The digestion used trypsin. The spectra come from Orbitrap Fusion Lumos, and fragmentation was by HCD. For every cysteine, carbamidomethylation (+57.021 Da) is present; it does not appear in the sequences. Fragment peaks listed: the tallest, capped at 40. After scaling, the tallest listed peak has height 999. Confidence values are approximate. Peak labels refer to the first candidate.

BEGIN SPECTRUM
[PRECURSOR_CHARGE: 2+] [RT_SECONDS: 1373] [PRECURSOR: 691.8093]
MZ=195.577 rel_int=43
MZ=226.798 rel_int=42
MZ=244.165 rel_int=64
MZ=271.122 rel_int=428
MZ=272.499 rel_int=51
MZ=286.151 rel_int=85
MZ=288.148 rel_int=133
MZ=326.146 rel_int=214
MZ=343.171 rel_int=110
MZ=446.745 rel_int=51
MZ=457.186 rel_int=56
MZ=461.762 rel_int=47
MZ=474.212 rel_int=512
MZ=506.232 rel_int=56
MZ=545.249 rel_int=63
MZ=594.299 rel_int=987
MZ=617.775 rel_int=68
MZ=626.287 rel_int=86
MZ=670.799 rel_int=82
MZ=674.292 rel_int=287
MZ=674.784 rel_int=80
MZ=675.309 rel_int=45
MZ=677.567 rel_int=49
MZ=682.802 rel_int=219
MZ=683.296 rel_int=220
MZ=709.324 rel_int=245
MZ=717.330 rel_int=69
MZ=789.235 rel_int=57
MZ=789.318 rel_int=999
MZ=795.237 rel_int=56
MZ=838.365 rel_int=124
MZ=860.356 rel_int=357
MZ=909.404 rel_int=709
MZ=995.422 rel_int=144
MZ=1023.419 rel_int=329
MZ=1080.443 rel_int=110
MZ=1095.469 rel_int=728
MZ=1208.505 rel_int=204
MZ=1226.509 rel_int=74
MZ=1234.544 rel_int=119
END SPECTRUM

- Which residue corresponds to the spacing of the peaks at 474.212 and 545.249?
  Between the peaks lies a gap of 71.037, matching alanine (A), for which the residue mass is 71.037.

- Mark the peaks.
  y(5) (594.30), y(6) (709.32), y(7) (838.37), y(8) (909.40), y(10) (1095.47), y(11)^2 (626.29), b(2) (288.15), b(4) (474.21), b(5) (545.25), b(6) (674.29), b(7) (789.32), b(8) (860.36), b(9) (1023.42), b(10) (1080.44), b(11) (1208.51), y(2)-NH3 (286.15), y(3)-NH3 (343.17), y(4)-NH3 (506.23), y(11)-NH3 (1234.54), y(11)-NH3^2 (617.78), b(2)-NH3 (271.12), b(4)-NH3 (457.19), a(9) (995.42), prec-H2O^2 (682.80), prec-NH3^2 (683.30)

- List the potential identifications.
  MRADAEDAYGQR
Est. probability: 0.99